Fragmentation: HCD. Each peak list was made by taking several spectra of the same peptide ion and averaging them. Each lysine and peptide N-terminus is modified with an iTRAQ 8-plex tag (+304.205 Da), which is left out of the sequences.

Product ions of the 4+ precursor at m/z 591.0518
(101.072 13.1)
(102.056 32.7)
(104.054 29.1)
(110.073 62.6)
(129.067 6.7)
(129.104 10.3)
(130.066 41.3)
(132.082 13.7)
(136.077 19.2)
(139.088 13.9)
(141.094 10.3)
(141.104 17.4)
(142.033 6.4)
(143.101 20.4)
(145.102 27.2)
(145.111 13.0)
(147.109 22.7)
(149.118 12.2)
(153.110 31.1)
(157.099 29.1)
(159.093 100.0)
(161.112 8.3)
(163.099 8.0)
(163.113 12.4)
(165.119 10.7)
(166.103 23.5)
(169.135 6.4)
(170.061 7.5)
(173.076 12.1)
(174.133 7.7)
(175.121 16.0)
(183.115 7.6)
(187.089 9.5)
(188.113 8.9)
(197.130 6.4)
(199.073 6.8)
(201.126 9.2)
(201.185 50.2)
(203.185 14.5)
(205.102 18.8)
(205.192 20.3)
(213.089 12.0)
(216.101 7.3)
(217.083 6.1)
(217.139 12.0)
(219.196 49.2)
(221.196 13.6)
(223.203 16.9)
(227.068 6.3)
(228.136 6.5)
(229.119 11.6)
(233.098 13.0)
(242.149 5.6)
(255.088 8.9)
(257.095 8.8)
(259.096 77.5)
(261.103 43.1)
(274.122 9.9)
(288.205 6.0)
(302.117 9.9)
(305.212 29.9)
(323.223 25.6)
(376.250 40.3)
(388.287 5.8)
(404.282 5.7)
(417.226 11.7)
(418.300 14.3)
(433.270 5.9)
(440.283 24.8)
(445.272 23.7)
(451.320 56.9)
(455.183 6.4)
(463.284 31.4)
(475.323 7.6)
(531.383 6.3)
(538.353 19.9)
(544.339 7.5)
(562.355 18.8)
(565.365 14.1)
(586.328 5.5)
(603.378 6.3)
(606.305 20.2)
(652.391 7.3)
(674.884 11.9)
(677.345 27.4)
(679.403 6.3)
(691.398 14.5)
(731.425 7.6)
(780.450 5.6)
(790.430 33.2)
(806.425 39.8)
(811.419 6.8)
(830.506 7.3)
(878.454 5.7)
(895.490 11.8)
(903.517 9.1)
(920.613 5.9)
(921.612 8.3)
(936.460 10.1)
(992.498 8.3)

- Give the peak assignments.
  451.320 → y1
565.365 → y2
679.403 → y3
780.450 → y4
895.490 → y5
376.250 → b1
463.284 → b2
562.355 → b3
691.398 → b4
806.425 → b5
992.498 → b6
878.454 → y5-17
445.272 → b2-18
544.339 → b3-18
102.056 → imm(E)
104.054 → imm(M)
159.093 → imm(W)
305.212 → cleaved tag

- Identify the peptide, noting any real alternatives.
  ASVEDWETMIDTNNK
ID confidence: high, 99%

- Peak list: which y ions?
  y1, y2, y3, y4 and y5.

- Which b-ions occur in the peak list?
  b1, b2, b3, b4, b5 and b6.

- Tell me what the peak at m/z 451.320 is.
  m/z 451.320 is labelled y1, which refers to the last residue (K), charge 1+.

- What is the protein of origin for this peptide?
  NADP-dependent 3-hydroxy acid dehydrogenase YdfG (ydfG, P39831), residues 94 to 108.